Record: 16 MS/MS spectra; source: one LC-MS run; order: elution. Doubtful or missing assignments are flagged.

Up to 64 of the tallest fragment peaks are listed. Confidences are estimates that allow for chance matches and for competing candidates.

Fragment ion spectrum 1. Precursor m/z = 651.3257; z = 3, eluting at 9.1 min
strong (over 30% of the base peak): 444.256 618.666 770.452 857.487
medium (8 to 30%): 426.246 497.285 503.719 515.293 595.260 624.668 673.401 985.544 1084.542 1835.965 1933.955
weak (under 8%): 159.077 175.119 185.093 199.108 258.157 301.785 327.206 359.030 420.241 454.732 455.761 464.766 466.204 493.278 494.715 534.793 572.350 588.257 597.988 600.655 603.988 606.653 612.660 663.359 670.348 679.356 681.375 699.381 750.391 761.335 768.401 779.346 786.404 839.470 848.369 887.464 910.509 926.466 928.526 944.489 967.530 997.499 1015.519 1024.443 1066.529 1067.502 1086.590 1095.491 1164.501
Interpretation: RTS[Phospho]VAPSSTGASPTKPATR
Confidence: 90%
Calculated mass: 1950.9524 Da | Precursor error: +1.5 ppm | Taxon: Sordaria macrospora
Matched peaks: 770.452 [y7], 618.666 [precursor-H3PO4 3+], 444.256 [y4], 857.487 [y8], 595.260 [b5], 673.401 [y6], 1084.542 [b12-H3PO4], 985.544 [y10], 497.285 [b5-H3PO4], 503.719 [b10-H2O 2+], 426.246 [b4-H3PO4], 572.350 [y5], 997.499 [b11-H3PO4], 928.526 [y9], 1164.501 [b12-H2O], 679.356 [y14 2+], 768.401 [b8-H3PO4], 175.119 [y1], 1024.443 [b10], 258.157 [b2], 779.346 [b7], 926.466 [b10-H3PO4], 493.278 [y10 2+], 839.470 [y8-H2O], 761.335 [b7-H2O], 848.369 [b8-H2O], 420.241 [y8-H2O 2+], 199.108 [internal PT], 967.530 [y10-H2O], 159.077 [internal TG], 1095.491 [b11], 1086.590 [y11], 670.348 [y14-H2O 2+], 534.793 [y11-H2O 2+], 464.766 [y9 2+], 681.375 [b7-H3PO4], 455.761 [y9-H2O 2+], 910.509 [y9-H2O], 185.093 [internal PS]

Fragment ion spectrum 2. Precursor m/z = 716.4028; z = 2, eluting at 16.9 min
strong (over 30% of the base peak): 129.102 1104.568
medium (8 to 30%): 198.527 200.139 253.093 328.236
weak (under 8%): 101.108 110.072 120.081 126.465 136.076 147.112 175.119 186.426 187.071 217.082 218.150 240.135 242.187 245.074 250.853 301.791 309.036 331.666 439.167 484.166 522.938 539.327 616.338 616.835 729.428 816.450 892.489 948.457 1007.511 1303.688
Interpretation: KAKPDYLAVEAAR
Confidence: 99%
Calculated mass: 1430.7882 Da | Precursor error: +2.0 ppm | Taxon: Sordaria macrospora | Cleavage: one end was not made by the enzyme
Matched peaks: 1104.568 [y10], 328.236 [b3], 200.139 [b2], 175.119 [y1], 616.835 [y11 2+], 892.489 [y8], 1007.511 [y9], 1303.688 [y12], 816.450 [b7], 616.338 [y6], 136.076 [imm Y], 729.428 [y7], 101.108 [a1]

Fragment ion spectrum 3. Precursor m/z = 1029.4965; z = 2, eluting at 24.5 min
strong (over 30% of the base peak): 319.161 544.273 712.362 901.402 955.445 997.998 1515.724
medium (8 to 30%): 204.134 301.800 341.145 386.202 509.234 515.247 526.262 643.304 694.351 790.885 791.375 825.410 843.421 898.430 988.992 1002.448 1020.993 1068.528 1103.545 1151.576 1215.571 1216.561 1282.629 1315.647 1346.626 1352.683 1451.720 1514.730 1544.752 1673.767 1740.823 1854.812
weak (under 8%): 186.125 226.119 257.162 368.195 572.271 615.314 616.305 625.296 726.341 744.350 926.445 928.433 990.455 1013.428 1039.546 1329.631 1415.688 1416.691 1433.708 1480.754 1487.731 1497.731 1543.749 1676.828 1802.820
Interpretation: AGKEEGATVM[Oxidation]LGGEPAPQN[Deamidated]GK
Confidence: 98%
Calculated mass: 2056.9735 Da | Precursor error: +2.4 ppm | Taxon: Sordaria macrospora
Matched peaks: 544.273 [y5], 712.362 [y7], 319.161 [y3], 955.445 [y10], 901.402 [y18 2+], 204.134 [y2], 1346.626 [b14], 1068.528 [y11], 515.247 [b5], 843.421 [b9], 1151.576 [y12-CH4SO], 643.304 [b7], 386.202 [b4], 341.145 [internal PQN[Deamidated]], 509.234 [internal PAPQN[Deamidated]], 1103.545 [b11], 1020.993 [precursor-NH3 2+], 526.262 [y11-NH3 2+], 898.430 [y9], 1282.629 [b14-CH4SO], 1215.571 [y12], 1514.730 [b16], 825.410 [b9-H2O], 744.350 [b8], 368.195 [b4-H2O], 572.271 [b6], 257.162 [b3], 1416.691 [y14 isotope], 726.341 [b8-H2O], 615.314 [y6], 1415.688 [y14], 990.455 [b10], 1543.749 [y16], 625.296 [b7-H2O], 1039.546 [b11-CH4SO], 226.119 [internal PQ], 186.125 [y2-H2O]

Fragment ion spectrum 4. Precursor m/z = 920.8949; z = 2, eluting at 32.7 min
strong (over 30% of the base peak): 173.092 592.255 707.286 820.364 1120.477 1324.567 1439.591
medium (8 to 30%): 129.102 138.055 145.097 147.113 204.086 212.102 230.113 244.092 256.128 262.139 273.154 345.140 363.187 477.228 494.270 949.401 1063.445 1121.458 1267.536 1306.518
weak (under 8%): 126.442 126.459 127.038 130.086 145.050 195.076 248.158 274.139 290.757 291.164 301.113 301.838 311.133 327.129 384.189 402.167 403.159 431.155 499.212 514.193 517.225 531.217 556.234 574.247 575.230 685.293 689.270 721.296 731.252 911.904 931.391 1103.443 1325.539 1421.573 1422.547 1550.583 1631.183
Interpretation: TATQN[Deamidated]GFGNELDDNTDK
Confidence: 99%
Calculated mass: 1839.7759 Da | Precursor error: -0.3 ppm | Taxon: Sordaria macrospora
Matched peaks: 1120.477 [y10], 1324.567 [y12], 1439.591 [y13], 820.364 [y7], 173.092 [b2], 707.286 [y6], 592.255 [y5], 230.113 [internal TQ], 477.228 [y4], 1267.536 [y11], 1063.445 [y9], 145.097 [a2], 345.140 [internal TQN[Deamidated]], 949.401 [y8], 256.128 [b3-H2O], 363.187 [y3], 244.092 [internal QN[Deamidated]], 262.139 [y2], 212.102 [internal TQ-H2O], 129.102 [y1-H2O], 147.113 [y1], 931.391 [y8-H2O], 1103.443 [y10-NH3], 1422.547 [y13-NH3], 327.129 [internal TQN[Deamidated]-H2O], 1421.573 [y13-H2O], 274.139 [b3], 384.189 [b4-H2O], 499.212 [b5-H2O], 517.225 [b5], 574.247 [b6], 575.230 [y5-NH3], 556.234 [b6-H2O], 689.270 [y6-H2O], 301.113 [internal QN[Deamidated]G], 130.086 [y1-NH3]

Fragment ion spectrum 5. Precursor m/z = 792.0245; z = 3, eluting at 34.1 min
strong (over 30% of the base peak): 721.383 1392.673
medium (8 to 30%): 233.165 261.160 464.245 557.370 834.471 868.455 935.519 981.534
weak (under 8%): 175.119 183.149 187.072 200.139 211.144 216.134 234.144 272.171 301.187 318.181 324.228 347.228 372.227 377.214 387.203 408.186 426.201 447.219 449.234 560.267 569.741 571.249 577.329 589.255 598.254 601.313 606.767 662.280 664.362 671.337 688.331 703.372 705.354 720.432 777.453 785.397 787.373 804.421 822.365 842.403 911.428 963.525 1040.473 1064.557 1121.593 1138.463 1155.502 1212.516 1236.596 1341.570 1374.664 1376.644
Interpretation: KATAGQNNGS[Phospho]EDGETGGYPIISK
Confidence: 98%
Calculated mass: 2373.0486 Da | Precursor error: +1.3 ppm | Taxon: Sordaria macrospora
Matched peaks: 834.471 [y8], 935.519 [y9], 557.370 [y5], 777.453 [y7], 234.144 [y2], 347.228 [y3], 1121.593 [y11], 785.397 [b8], 1341.570 [b14-H3PO4], 1155.502 [b12-H3PO4], 1040.473 [b11-H3PO4], 720.432 [y6], 1212.516 [b13-H3PO4], 911.428 [b10-H3PO4], 606.767 [b13-H3PO4 2+], 372.227 [b4], 324.228 [internal PII], 1138.463 [b11], 1236.596 [y12], 842.403 [b9], 200.139 [b2], 301.187 [b3], 671.337 [b7], 1064.557 [y10], 216.134 [y2-H2O]

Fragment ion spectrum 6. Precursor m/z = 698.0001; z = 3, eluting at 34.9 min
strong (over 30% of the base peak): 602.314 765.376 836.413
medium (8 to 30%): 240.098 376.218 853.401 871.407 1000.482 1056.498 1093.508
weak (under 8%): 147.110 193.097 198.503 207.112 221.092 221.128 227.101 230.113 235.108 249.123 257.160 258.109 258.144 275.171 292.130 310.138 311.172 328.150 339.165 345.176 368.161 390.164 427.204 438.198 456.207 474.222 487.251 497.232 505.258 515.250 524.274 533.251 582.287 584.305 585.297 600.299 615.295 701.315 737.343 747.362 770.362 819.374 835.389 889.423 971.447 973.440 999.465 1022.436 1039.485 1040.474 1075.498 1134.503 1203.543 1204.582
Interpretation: EQVKDSTTFGYAYPETQK
Confidence: 99%
Calculated mass: 2090.9797 Da | Precursor error: -0.6 ppm | Taxon: Sordaria macrospora | Cleavage: one end was not made by the enzyme
Matched peaks: 602.314 [y5], 836.413 [y7], 765.376 [y6], 1056.498 [y9], 376.218 [y3], 240.098 [b2-H2O], 1093.508 [b10], 871.407 [b8-H2O], 1075.498 [b10-H2O], 456.207 [internal PETQ], 584.305 [y5-H2O], 193.097 [internal GY-CO], 999.465 [y8], 339.165 [b3-H2O], 258.109 [b2], 207.112 [internal YA-CO], 227.101 [internal PE], 505.258 [y4], 889.423 [b8], 747.362 [y6-H2O], 582.287 [b5-H2O], 258.144 [y2-NH3], 292.130 [internal GYA], 235.108 [internal YA], 147.110 [y1], 275.171 [y2], 221.092 [internal GY], 221.128 [internal TF-CO], 230.113 [a2], 368.161 [internal FGY], 328.150 [internal PET], 600.299 [b5], 257.160 [y2-H2O], 390.164 [internal YPE], 249.123 [internal TF], 973.440 [b17 2+], 310.138 [internal PET-H2O], 487.251 [y4-H2O], 770.362 [b7-H2O]

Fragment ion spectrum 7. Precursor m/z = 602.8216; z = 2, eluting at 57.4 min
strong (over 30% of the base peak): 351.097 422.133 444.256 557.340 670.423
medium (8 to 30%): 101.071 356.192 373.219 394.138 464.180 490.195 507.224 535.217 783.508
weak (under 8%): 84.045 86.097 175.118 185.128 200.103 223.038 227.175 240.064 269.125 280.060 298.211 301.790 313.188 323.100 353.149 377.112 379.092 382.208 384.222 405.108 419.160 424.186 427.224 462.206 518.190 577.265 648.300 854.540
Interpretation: AC[Trioxidation]QALILAPTR
Confidence: 90%
Calculated mass: 1203.6282 Da | Precursor error: +0.4 ppm | Taxon: Sordaria macrospora
Matched peaks: 670.423 [y6], 557.340 [y5], 351.097 [b3], 444.256 [y4], 422.133 [b4], 783.508 [y7], 373.219 [y3], 535.217 [b5], 464.180 [internal C[Trioxidation]QAL], 101.071 [imm Q], 394.138 [a4], 356.192 [y3-NH3], 507.224 [a5], 854.540 [y8], 175.118 [y1], 185.128 [internal AL], 86.097 [imm L/I], 648.300 [b6], 223.038 [b2], 323.100 [a3], 84.045 [imm Q-NH3], 298.211 [internal ALI], 313.188 [internal QAL], 280.060 [internal C[Trioxidation]Q], 518.190 [b5-NH3], 405.108 [b4-NH3], 200.103 [internal QA], 227.175 [internal LI]

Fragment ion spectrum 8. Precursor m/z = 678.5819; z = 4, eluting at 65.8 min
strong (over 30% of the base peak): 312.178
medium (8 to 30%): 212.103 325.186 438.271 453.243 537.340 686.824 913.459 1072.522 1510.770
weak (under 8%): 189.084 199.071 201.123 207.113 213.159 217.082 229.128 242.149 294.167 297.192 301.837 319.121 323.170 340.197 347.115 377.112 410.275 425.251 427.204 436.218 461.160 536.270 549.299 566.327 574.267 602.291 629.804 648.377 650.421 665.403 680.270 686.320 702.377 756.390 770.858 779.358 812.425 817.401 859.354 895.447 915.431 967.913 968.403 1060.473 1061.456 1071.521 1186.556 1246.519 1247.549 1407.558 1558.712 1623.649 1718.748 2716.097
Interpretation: GAPNILVLSEC[Carbamidomethyl]WNADGTPNKFN[Deamidated]HR
Confidence: 99%
Calculated mass: 2710.2922 Da | Precursor error: +2.3 ppm | Taxon: Sordaria macrospora
Matched peaks: 312.178 [y2], 212.103 [internal PN], 325.186 [internal PNI], 913.459 [y7], 438.271 [internal PNIL], 537.340 [internal PNILV], 453.243 [b5], 566.327 [b6], 779.358 [y13 2+], 602.291 [internal PNKFN[Deamidated]], 213.159 [internal LV], 427.204 [y3], 650.421 [internal PNILVL], 319.121 [internal C[Carbamidomethyl]W-CO], 686.320 [y12 2+], 201.123 [internal LS], 1186.556 [y10], 574.267 [y4], 1071.521 [y9], 436.218 [b5-NH3], 425.251 [a5], 648.377 [b7-NH3], 217.082 [internal SE], 189.084 [internal SE-CO], 294.167 [y2-H2O], 536.270 [y9 2+], 665.403 [b7], 340.197 [internal PNK], 549.299 [b6-NH3], 377.112 [internal SEC[Carbamidomethyl]], 770.858 [y13-NH3 2+], 199.071 [internal SE-H2O], 702.377 [y5], 347.115 [internal C[Carbamidomethyl]W], 461.160 [internal C[Carbamidomethyl]WN]

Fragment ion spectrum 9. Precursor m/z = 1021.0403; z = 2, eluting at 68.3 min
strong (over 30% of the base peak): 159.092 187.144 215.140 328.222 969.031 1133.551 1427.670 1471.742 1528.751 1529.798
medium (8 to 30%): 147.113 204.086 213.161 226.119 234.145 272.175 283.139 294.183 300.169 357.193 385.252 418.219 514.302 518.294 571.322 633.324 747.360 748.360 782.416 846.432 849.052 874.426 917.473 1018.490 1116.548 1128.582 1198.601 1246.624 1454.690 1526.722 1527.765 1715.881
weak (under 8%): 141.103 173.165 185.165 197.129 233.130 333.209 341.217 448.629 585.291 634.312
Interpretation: TILWGPQLNTAVNN[Deamidated]GQVSK
Confidence: 98%
Calculated mass: 2040.0640 Da | Precursor error: +1.0 ppm | Taxon: Sordaria macrospora
Matched peaks: 215.140 [b2], 328.222 [b3], 159.092 [imm W], 187.144 [a2], 518.294 [y5], 234.145 [y2], 917.473 [y9], 747.360 [y7], 1527.765 [y15], 571.322 [b5], 846.432 [y8], 514.302 [b4], 147.113 [y1], 633.324 [y6], 357.193 [internal LWG], 283.139 [internal GPQ], 333.209 [y3], 197.129 [b2-H2O]

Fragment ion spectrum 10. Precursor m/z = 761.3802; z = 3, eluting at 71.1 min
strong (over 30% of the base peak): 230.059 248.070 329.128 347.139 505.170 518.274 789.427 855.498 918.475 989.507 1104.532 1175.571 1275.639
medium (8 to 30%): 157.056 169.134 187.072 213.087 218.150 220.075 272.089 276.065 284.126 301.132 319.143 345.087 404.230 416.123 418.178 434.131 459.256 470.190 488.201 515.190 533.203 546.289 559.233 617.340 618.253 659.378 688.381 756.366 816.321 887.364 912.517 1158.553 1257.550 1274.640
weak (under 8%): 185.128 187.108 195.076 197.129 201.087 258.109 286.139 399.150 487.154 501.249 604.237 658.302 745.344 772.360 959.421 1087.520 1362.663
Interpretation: ALNVN[Ammonia-loss]GGFEEGADLGPVISPQSK
Confidence: 20%
Runners-up: ALN[Ammonia-loss]VNGGFEEGADLGPVISPQSK, probability 20%
Matched peaks for the leading candidate: 855.498 [y8], 459.256 [y4], 912.517 [y9], 659.378 [y6], 546.289 [y5], 1257.550 [b13], 756.366 [b8], 185.128 [b2]

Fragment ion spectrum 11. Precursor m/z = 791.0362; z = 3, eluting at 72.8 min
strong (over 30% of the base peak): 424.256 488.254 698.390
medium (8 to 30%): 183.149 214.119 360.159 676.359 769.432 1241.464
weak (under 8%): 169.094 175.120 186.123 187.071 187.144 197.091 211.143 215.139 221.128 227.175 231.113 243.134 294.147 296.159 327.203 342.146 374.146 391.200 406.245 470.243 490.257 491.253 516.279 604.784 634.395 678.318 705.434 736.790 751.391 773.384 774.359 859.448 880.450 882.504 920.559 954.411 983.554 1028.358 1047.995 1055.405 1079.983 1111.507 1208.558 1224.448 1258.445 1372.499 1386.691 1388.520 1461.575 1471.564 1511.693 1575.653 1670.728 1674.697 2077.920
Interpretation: VNC[Carbamidomethyl]EDNTSLGEFTLAPIPPM[Oxidation]K with a sodium ion in place of a proton (+21.982 Da) (unlocalised)
Confidence: 90%
Taxon: Sordaria macrospora
Matched peaks: 488.254 [y4], 424.256 [y4-CH4SO], 698.390 [y6], 769.432 [y7], 1241.464 [b11], 183.149 [internal PI-CO], 214.119 [b2], 882.504 [y8], 197.091 [b2-NH3], 391.200 [y3], 169.094 [internal AP], 211.143 [internal PI], 187.144 [internal TL-CO], 1471.564 [b13-H2O], 215.139 [internal TL], 1388.520 [b12], 470.243 [y4-H2O], 2077.920 [b19], 374.146 [b3], 983.554 [y9], 327.203 [y3-CH4SO], 342.146 [internal PPM[Oxidation]], 1055.405 [b9], 1224.448 [b11-NH3], 186.123 [a2], 187.071 [internal GE], 294.147 [y2]

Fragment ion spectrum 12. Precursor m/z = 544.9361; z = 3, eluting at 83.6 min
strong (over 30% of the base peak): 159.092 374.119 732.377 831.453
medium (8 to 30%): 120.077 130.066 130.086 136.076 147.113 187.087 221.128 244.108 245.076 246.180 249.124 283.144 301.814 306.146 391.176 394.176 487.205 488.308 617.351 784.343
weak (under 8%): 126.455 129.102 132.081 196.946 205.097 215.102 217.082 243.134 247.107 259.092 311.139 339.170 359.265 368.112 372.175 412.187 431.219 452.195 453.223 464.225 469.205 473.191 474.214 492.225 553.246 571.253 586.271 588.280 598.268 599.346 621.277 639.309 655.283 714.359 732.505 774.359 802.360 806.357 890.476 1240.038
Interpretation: FYTFGWVDEELVK
Confidence: 99%
Calculated mass: 1631.7872 Da | Precursor error: -0.4 ppm | Taxon: Sordaria macrospora | Cleavage: one end was not made by the enzyme
Matched peaks: 732.377 [y6], 159.092 [imm W], 374.119 [internal DEE], 831.453 [y7], 487.205 [internal DEEL], 136.076 [imm Y], 283.144 [a2], 147.113 [y1], 617.351 [y5], 246.180 [y2], 221.128 [internal TF-CO], 784.343 [b6-H2O], 245.076 [internal DE], 306.146 [internal TFG], 488.308 [y4], 244.108 [internal GW], 394.176 [b3-H2O], 130.086 [y1-NH3], 391.176 [internal FGW], 249.124 [internal TF], 359.265 [y3], 129.102 [y1-H2O], 311.139 [b2], 412.187 [b3], 217.082 [internal DE-CO], 469.205 [internal YTFG], 598.268 [b5-H2O], 243.134 [internal EL], 372.175 [internal EEL], 259.092 [internal EE], 599.346 [y5-H2O], 774.359 [a6], 802.360 [b6], 215.102 [internal VD], 492.225 [internal TFGW], 205.097 [internal FG], 473.191 [internal VDEE]

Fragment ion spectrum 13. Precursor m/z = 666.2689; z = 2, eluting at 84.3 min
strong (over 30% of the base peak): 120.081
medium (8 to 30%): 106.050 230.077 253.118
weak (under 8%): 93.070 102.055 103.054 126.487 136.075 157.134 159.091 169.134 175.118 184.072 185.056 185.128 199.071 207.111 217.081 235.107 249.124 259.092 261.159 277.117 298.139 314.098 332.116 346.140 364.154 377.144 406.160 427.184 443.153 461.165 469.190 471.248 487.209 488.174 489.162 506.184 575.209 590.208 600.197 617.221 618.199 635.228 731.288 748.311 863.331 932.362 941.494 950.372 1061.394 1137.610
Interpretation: NN[Deamidated]FEELDSEFS
Confidence: 60%
Runners-up: N[Deamidated]NFEELDSEFS, probability 35%
Taxon: Sordaria macrospora
Matched peaks for the leading candidate: 120.081 [imm F], 253.118 [y2], 230.077 [b2], 106.050 [y1], 102.055 [imm E], 635.228 [b5], 506.184 [b4], 406.160 [internal FEE], 748.311 [b6], 277.117 [internal FE], 235.107 [y2-H2O], 377.144 [b3], 217.081 [internal SE], 199.071 [internal SE-H2O], 259.092 [internal EE], 863.331 [b7], 617.221 [b5-H2O], 489.162 [b4-NH3], 618.199 [b5-NH3], 932.362 [b8-H2O], 488.174 [b4-H2O], 950.372 [b8], 469.190 [y4], 731.288 [b6-NH3], 364.154 [y3-H2O], 249.124 [internal FE-CO], 1061.394 [b9-H2O]

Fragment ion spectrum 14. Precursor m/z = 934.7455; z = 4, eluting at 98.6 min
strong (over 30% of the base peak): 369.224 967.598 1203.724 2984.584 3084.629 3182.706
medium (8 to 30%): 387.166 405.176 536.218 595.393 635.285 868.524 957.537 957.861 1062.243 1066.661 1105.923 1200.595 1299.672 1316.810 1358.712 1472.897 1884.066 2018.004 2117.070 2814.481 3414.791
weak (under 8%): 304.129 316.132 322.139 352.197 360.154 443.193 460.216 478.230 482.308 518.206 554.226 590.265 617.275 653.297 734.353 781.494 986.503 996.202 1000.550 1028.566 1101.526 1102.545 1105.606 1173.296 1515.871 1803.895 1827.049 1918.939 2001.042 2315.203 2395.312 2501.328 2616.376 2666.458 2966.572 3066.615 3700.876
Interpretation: GYTTMVVN[Deamidated]GFNRPSVLDGPAADGVIHVVSSVLIPPR
Confidence: 70%
Runners-up: GYTTMVVNGFN[Deamidated]RPSVLDGPAADGVIHVVSSVLIPPR, probability 10%
Taxon: Sordaria macrospora
Matched peaks for the leading candidate: 369.224 [y3], 2984.584 [y29], 3182.706 [y31], 967.598 [y9], 1203.724 [y11], 1066.661 [y10], 3414.791 [y33], 1884.066 [y19], 868.524 [y8], 1316.810 [y12], 405.176 [b4-H2O], 1472.897 [y14], 635.285 [b6-H2O], 536.218 [b5-H2O], 595.393 [y5], 482.308 [y4], 653.297 [b6], 781.494 [y7], 322.139 [b3], 304.129 [b3-H2O], 1028.566 [y30 3+], 3066.615 [y30-NH3], 554.226 [b5], 2395.312 [y24], 734.353 [b7-H2O], 2966.572 [y29-H2O], 1827.049 [y18], 352.197 [y3-NH3]

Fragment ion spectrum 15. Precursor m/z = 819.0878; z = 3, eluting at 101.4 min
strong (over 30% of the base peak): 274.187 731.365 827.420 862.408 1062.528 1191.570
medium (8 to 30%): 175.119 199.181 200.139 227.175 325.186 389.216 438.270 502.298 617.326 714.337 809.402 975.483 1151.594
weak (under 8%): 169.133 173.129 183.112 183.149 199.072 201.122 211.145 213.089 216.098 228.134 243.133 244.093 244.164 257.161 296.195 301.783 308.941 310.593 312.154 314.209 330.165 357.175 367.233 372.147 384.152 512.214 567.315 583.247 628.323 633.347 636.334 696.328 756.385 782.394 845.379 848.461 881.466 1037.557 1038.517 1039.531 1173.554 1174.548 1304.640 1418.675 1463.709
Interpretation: ILSAN[Deamidated]QQAPLNIESLMNDIDVR
Confidence: 70%
Runners-up: ILSANQ[Deamidated]QAPLNIESLMNDIDVR, probability 25%
Taxon: Sordaria macrospora
Matched peaks for the leading candidate: 862.408 [y7], 1062.528 [y9], 274.187 [y2], 731.365 [y6], 1191.570 [y10], 827.420 [b8], 325.186 [internal PLN], 975.483 [y8], 502.298 [y4], 809.402 [b8-H2O], 227.175 [b2], 199.181 [a2], 175.119 [y1], 1151.594 [b11], 389.216 [y3], 714.337 [y6-NH3], 617.326 [y5], 438.270 [internal PLNI], 200.139 [internal LN-CO], 1304.640 [y11], 183.149 [internal PL-CO], 1174.548 [y10-NH3], 567.315 [internal PLNIE], 201.122 [internal LS], 756.385 [b7], 1463.709 [b14-NH3], 312.154 [internal IES-H2O], 228.134 [internal LN], 1418.675 [y12], 1037.557 [b10], 845.379 [y7-NH3], 357.175 [internal NIE], 628.323 [b6], 1173.554 [y10-H2O], 173.129 [internal LS-CO], 211.145 [internal PL], 296.195 [b3-H2O], 183.112 [internal LS-H2O], 243.133 [internal IE], 314.209 [b3], 244.093 [internal N[Deamidated]Q], 330.165 [internal IES], 216.098 [internal N[Deamidated]Q-CO], 367.233 [b4-H2O], 257.161 [y2-NH3]

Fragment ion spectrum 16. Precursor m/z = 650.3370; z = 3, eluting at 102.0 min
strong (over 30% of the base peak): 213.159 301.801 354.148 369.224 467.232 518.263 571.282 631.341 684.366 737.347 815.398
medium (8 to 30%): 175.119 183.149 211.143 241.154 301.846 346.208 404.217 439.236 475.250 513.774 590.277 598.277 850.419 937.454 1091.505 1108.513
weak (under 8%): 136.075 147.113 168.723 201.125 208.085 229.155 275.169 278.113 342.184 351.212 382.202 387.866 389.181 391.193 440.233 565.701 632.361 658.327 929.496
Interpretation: [Delta:H(2)C(2)]-TLYNIPIGNSLFDEAGAK
Confidence: 90%
Calculated mass: 1947.9942 Da | Precursor error: -2.6 ppm | Taxon: Sordaria macrospora
Matched peaks: 737.347 [y7], 631.341 [b5], 518.263 [b4], 213.159 [a2], 1108.513 [y11], 241.154 [b2], 850.419 [y8], 590.277 [y6], 404.217 [b3], 1091.505 [y11-NH3], 346.208 [y4], 937.454 [y9], 475.250 [y5], 136.075 [imm Y], 275.169 [y3], 201.125 [y2-NH3], 147.113 [y1]

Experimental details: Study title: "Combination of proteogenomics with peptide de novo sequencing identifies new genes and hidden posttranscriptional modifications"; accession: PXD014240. Biological source: Sordaria macrospora. Experimental condition: strain: R19027 (wild type); genotype: wild type; genome: PRJNA391581; material: mycelium; time: 7 days; medium: BMM liquid medium; method: trypsin digestion, pH 8. Enzyme: trypsin.